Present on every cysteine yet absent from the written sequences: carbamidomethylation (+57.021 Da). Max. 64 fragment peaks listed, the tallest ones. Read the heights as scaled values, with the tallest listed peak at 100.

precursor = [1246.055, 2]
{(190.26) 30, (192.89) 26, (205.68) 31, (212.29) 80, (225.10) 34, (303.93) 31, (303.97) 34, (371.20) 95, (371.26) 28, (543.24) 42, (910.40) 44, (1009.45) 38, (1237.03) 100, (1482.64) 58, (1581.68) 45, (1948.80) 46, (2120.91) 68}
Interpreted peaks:
1237.03  precursor-18^2
371.20  y3
2120.91  b18
1482.64  b12
1581.68  b13
910.40  y8
543.24  y5
1009.45  y9
225.10  internal HS
Top hit: AYEEIADEERFEVHTEGDHSK (prob. 60%)
Observed mass: 2490.095 Da

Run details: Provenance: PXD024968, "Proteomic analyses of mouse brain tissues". The material is from Mus musculus. The protein sample was treated with trypsin for digestion. The peptide ions were fragmented by HCD; the mass spectrometer was Q Exactive HF.